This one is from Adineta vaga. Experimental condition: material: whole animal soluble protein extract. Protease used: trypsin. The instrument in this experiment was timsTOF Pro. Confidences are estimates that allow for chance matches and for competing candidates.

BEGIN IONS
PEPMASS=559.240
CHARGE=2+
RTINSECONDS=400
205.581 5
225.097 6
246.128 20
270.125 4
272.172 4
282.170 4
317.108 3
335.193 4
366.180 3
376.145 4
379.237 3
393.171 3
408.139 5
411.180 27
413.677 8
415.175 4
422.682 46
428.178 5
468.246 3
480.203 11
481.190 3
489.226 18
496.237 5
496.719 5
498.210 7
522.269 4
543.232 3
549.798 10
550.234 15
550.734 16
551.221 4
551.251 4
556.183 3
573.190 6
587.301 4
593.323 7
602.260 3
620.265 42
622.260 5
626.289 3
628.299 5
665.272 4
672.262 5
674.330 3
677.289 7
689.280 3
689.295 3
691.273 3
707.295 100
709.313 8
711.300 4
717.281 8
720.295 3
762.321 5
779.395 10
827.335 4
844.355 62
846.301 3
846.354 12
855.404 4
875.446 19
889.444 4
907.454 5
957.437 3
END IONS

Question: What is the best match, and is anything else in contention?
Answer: C[Carbamidomethyl]LHSMGC[Carbamidomethyl]PR (prob. 0.99)

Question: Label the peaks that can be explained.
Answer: 225.097 = internal HS, 246.128 = a2, 272.172 = y2, 393.171 = b3-H2O, 411.180 = b3, 413.677 = y7-H2O++, 415.175 = y3-NH3, 422.682 = y7++, 480.203 = b4-H2O, 489.226 = y4, 498.210 = b4, 550.234 = precursor-H2O++, 550.734 = precursor-H2O++ isotope, 620.265 = y5, 689.280 = y6-H2O, 707.295 = y6, 827.335 = y7-NH3, 844.355 = y7, 846.301 = b7, 957.437 = y8